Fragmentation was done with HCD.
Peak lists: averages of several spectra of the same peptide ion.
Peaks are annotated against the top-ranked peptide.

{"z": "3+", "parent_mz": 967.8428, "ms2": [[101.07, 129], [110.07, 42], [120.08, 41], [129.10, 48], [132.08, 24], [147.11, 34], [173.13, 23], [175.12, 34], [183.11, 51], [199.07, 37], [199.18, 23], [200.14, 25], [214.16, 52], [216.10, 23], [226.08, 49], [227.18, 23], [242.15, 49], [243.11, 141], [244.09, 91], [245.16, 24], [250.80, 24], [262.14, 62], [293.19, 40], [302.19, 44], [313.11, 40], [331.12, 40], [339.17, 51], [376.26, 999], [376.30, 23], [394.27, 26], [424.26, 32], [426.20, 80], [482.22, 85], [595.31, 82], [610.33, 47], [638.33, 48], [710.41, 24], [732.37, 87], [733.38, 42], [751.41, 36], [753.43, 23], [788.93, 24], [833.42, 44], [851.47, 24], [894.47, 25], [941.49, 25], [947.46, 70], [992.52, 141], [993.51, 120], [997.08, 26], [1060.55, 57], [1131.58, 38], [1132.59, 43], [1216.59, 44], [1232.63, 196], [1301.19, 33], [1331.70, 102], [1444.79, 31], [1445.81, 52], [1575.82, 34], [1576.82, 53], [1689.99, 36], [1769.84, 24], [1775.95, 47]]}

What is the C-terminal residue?
K (lysine).

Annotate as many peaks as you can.
1232.63	y11
101.07	imm(Q)
1331.70	y12
732.37	y6
482.22	y4
595.31	y5
947.46	y8
262.14	y2
1060.55	y9
1445.81	y13 13C
129.10	y1-H2O
833.42	y7
1132.59	y10 13C
110.07	imm(H)
313.11	internal NES-H2O
331.12	internal NES
1131.58	y10
147.11	y1
1444.79	y13

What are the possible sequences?
ERINQLLNESLM(+15.99)LVTALNTHIGYDK
Match confidence: almost certain, 99%

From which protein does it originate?
Fumarate hydratase class II (fumC, P05042), residues 396 to 420.

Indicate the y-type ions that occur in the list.
y1, y2, y4, y5, y6, y7, y8, y9, y10, y11, y12 and y13.

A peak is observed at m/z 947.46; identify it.
mz=947.46; ion=y8; description=the last 8 residues (NTHIGYDK), charge 1+